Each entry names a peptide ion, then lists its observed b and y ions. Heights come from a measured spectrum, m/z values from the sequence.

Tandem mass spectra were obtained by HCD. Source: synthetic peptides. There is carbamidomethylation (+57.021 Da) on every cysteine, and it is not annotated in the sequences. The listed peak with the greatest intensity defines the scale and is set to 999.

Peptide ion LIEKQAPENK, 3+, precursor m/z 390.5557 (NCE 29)
147.113 | 148 <y_1>
227.175 | 146 <b_2>
244.129 | 319 <y_4++>
261.156 | 548 <y_2>
390.198 | 124 <y_3>
407.725 | 231 <y_7++>
472.246 | 170 <y_8++>
484.313 | 17 <b_4>
487.251 | 999 <y_4>
528.788 | 194 <y_9++>
558.288 | 481 <y_5>
612.372 | 80 <b_5>
686.347 | 256 <y_6>
814.442 | 177 <y_7>
943.484 | 59 <y_8>

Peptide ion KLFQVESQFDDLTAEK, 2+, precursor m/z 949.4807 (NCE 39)
147.113 | 696 <y_1>
242.186 | 295 <b_2>
276.155 | 251 <y_2>
347.193 | 841 <y_3>
389.255 | 228 <b_3>
448.240 | 999 <y_4>
517.313 | 145 <b_4>
561.324 | 618 <y_5>
616.382 | 255 <b_5>
676.351 | 378 <y_6>
745.424 | 217 <b_6>
791.378 | 277 <y_7>
832.456 | 113 <b_7>
938.447 | 313 <y_8>
960.515 | 295 <b_8>
1153.537 | 241 <y_10>
1222.610 | 68 <b_10>
1282.580 | 174 <y_11>
1337.637 | 369 <b_11>
1381.648 | 145 <y_12>

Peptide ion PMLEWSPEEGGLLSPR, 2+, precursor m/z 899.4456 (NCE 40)
175.119 | 841 <y_1>
229.101 | 999 <b_2>
272.172 | 332 <y_2>
342.185 | 356 <b_3>
359.204 | 78 <y_3>
471.227 | 268 <b_4>
699.415 | 296 <y_7>
828.457 | 137 <y_8>
1054.553 | 789 <y_10>
1141.585 | 487 <y_11>
1327.664 | 240 <y_12>
1456.707 | 104 <y_13>
1569.791 | 103 <y_14>

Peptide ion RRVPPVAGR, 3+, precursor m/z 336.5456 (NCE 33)
157.108 | 699 <b_2++>
175.119 | 566 <y_1>
206.643 | 60 <b_3++>
232.140 | 157 <y_2>
250.153 | 111 <y_5++>
255.169 | 98 <b_4++>
298.679 | 148 <y_6++>
303.178 | 819 <y_3>
303.695 | 170 <b_5++>
313.210 | 126 <b_2>
353.230 | 265 <b_6++>
402.246 | 664 <y_4>
417.259 | 60 <b_8++>
426.264 | 162 <y_8++>
499.299 | 999 <y_5>
596.352 | 448 <y_6>
695.420 | 68 <y_7>